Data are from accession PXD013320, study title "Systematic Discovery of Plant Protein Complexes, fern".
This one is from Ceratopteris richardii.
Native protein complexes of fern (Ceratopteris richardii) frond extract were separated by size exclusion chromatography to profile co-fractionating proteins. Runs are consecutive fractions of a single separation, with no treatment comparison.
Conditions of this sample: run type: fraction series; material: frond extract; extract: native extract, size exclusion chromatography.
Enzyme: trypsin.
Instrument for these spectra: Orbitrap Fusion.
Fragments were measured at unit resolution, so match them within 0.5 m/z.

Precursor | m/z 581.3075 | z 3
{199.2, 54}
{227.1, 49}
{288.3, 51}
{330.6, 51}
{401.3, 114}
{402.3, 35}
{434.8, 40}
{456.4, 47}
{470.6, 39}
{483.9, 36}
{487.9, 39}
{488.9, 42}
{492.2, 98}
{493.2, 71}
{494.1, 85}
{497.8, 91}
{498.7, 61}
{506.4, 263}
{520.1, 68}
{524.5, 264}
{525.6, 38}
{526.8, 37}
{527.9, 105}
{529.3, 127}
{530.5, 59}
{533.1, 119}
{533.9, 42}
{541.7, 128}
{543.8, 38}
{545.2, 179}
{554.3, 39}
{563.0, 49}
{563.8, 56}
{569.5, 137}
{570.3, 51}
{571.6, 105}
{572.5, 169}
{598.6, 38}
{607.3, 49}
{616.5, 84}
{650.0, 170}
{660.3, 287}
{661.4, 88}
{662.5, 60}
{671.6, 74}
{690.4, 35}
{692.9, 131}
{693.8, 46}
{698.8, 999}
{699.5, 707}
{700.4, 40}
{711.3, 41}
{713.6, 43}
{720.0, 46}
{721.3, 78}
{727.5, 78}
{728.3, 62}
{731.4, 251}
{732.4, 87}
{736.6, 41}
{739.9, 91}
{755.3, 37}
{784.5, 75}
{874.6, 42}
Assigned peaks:
m/z 288.3: y2 +IR
m/z 401.3: y3 +L
m/z 529.3: y4 +Q
m/z 660.3: y5 +M
m/z 731.4: y6 +A
m/z 711.3: b6
m/z 506.4: b9^2+ +DNA
m/z 541.7: b10^2+ +A
m/z 607.3: b11^2+ +M
m/z 402.3: y3 M+1
m/z 530.5: y4 M+1
m/z 661.4: y5 M+1
m/z 732.4: y6 M+1
Candidate: LTHM(+15.99)LVDNAAMQLIR (99%)
Chemical formula: C74H128N22O22S2
Calculated mass: 1740.9015 Da
Error: -0.5 ppm
Explained intensity: 23%
Bond coverage: 6 of 14
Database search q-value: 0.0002
Protein: 3-isopropylmalate dehydrogenase (KP509_37G068000, A0A8T2Q8P5)
Residues: 282-296